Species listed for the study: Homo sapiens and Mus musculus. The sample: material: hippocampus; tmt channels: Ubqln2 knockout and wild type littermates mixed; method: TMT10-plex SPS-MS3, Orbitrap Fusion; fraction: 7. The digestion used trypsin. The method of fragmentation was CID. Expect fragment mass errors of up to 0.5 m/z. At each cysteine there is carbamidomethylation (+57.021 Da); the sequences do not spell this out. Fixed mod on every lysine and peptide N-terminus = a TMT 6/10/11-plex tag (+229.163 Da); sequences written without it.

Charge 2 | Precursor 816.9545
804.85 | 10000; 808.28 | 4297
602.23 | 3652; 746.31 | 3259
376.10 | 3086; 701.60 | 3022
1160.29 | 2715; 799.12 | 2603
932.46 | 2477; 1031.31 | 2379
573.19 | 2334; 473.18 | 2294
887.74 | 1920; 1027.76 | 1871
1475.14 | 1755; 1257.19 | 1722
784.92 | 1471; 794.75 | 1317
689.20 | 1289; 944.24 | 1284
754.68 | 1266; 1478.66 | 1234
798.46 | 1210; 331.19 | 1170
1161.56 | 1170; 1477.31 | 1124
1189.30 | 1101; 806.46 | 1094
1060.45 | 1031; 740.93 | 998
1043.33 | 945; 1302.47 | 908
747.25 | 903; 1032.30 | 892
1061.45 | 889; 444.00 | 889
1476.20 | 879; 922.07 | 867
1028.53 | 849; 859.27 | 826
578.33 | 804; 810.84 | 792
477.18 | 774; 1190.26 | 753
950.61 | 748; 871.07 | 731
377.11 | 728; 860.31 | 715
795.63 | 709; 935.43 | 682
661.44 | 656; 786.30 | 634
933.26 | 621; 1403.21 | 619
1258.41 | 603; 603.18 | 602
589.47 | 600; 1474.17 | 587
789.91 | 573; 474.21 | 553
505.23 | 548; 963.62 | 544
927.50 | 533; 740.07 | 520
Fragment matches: 376.10 (y_1), 505.23 (y_2), 602.23 (y_3), 689.20 (y_4), 746.31 (y_5), 932.46 (y_6), 1060.45 (y_7), 1189.30 (y_8), 1302.47 (y_9), 331.19 (b_1), 444.00 (b_2), 573.19 (b_3), 701.60 (b_4), 944.24 (b_6), 1031.31 (b_7), 1043.33 (y_7-NH3), 927.50 (b_6-NH3), 808.28 (precursor-H2O^2+), 377.11 (y_1 M+1), 603.18 (y_3 M+1), 747.25 (y_5 M+1), 933.26 (y_6 M+1), 1032.30 (b_7 M+1), 1190.26 (y_8 M+1)
Best candidate: TIEQWGSPEK (99%)
Modified residues: only the fixed ones
Calculated mass: 1631.8925 Da
Error: +1.2 ppm
Intensity explained: 43%
Specificity: one end was not made by the enzyme